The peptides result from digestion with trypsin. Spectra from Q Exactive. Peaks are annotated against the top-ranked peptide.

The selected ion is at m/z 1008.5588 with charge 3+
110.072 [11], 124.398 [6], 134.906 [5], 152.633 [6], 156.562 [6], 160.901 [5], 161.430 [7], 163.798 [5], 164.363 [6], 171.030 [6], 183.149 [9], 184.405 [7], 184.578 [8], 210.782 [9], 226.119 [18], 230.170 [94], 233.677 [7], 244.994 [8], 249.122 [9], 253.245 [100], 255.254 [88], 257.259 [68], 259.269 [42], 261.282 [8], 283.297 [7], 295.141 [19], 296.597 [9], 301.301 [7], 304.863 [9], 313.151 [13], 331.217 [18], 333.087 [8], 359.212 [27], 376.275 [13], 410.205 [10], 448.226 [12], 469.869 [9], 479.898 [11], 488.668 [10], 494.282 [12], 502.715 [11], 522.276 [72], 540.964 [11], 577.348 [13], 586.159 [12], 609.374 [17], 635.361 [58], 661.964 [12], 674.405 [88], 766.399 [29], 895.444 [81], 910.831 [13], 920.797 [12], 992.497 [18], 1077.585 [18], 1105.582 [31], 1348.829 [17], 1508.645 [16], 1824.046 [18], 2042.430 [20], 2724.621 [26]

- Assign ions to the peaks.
  - y_1 +K[TMT6plex], 376.275
- y_3 +SN, 577.348
- y_4 +P, 674.405
- b_1 +[TMT6plex]-E, 359.212
- b_2 +Y, 522.276
- b_3 +L, 635.361
- b_4 +M, 766.399
- b_5 +E, 895.444
- b_6 +P, 992.497
- b_7 +L, 1105.582
- a_1, 331.217
- a_2, 494.282
- a_7, 1077.585
- int(PQS-H2O), 295.141
- int(PQS), 313.151
- immonium H, 110.072
- whole tag, 230.170

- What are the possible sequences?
  [TMT6plex]-EYLMEPLPQSINPNHK[TMT6plex]PSNK[TMT6plex] - secure, 99%

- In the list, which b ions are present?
  b1, b2, b3, b4, b5, b6 and b7.